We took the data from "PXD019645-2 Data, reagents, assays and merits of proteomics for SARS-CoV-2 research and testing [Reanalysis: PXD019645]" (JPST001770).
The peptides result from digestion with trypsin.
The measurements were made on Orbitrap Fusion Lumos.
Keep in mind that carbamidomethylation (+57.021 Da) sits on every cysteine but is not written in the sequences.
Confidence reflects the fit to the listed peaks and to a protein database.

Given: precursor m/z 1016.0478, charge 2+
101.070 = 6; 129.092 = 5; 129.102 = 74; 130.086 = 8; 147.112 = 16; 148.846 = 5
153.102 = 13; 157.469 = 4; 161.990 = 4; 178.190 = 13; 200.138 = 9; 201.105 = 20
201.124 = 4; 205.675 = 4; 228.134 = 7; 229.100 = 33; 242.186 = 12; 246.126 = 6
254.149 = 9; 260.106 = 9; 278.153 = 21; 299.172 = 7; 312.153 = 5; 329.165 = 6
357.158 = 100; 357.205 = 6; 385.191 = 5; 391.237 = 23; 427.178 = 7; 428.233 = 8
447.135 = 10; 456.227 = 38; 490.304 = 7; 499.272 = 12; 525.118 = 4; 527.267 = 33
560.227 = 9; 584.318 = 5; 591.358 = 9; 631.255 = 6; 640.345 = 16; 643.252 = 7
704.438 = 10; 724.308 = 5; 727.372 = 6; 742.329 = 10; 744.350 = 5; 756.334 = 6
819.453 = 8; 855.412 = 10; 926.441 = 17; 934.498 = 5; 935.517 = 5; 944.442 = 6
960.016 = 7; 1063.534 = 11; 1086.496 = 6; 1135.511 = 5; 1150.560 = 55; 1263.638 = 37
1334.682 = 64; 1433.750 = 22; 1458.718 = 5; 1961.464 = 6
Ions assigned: [(147.112, "y1 +K"), (278.153, "y2 +M"), (391.237, "y3 +L"), (490.304, "y4 +V"), (591.358, "y5 +T"), (704.438, "y6 +L"), (819.453, "y7 +D"), (934.498, "y8 +D"), (1063.534, "y9 +E"), (1150.560, "y10 +S"), (1263.638, "y11 +L"), (1334.682, "y12 +A"), (1433.750, "y13 +V"), (242.186, "b2 +LK"), (129.102, "y1-H2O"), (130.086, "y1-NH3"), (299.172, "internal QVA"), (357.158, "internal PMQ"), (447.135, "internal SEDD"), (456.227, "internal PMQV"), (527.267, "internal PMQVA"), (640.345, "internal PMQVAL"), (101.070, "Imm-Q")]
Candidates, best first:
  LKPMQVALSEDDLTVLMK [very strong]
Monoisotopic mass: 2030.0792 Da
Backbone bonds with an ion: 14 of 17
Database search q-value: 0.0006
Order taken from the database: L1-K2, P3-Q5